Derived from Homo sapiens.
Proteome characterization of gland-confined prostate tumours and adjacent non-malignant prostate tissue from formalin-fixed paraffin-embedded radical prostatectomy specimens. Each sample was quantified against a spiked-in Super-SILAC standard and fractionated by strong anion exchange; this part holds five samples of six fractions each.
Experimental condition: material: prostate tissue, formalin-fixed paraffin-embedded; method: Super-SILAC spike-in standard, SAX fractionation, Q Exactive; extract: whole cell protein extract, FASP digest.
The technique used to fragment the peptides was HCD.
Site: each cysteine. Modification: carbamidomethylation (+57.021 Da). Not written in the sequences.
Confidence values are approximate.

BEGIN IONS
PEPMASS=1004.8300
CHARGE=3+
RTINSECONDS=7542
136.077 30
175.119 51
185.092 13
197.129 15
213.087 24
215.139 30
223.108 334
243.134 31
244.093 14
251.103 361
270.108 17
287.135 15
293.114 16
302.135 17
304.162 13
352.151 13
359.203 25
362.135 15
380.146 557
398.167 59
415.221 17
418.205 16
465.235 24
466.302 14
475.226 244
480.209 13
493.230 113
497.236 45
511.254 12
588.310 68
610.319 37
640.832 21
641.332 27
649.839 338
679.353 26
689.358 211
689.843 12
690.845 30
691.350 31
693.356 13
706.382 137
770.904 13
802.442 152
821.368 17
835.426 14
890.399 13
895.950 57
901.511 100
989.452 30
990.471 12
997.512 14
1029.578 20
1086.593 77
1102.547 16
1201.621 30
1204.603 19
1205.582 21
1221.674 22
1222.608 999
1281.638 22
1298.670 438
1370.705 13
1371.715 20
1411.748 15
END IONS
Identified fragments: [(175.119, "y_1 +R"), (304.162, "y_2 +E"), (418.205, "y_3 +N"), (475.226, "y_4 +G"), (588.310, "y_5 +I"), (689.358, "y_6 +T"), (802.442, "y_7 +I"), (901.511, "y_8 +V"), (1029.578, "y_9 +Q"), (1086.593, "y_10 +G"), (1201.621, "y_11 +D"), (1298.670, "y_12 +P"), (649.839, "y_12++"), (1411.748, "y_13 +L"), (706.382, "y_13++"), (770.904, "y_14++ +E"), (895.950, "y_16++ +SY"), (362.135, "b_3 +[+42.0106]-M[+15.9949]AT"), (287.135, "y_2-NH3"), (1281.638, "y_12-NH3"), (640.832, "y_12-H2O++"), (641.332, "y_12-NH3++"), (185.092, "int(PD-CO)"), (197.129, "int(IT-H2O)"), (213.087, "int(PD)"), (215.139, "int(IT)"), (223.108, "int(SY-CO)"), (243.134, "int(LE)"), (244.093, "int(NE)"), (251.103, "int(SY)"), (270.108, "int(PDG)"), (293.114, "int(YE)"), (380.146, "int(SYE)"), (398.167, "int(PDGQ)"), (493.230, "int(SYEL)"), (497.236, "int(PDGQV)"), (610.319, "int(PDGQVI)"), (136.077, "imm. Y")]
Hits: {"[+42.0106]-M[+15.9949]ATAASSSSLEKSYELPDGQVITIGNER": 0.90}
Calculated mass: 3011.4394 Da | Explained intensity: 72% | Bond coverage: 16 of 27 | Observed mass: 3011.468 Da | Residues the ladder does not order: M1-T3, A4-K12, S13-Y14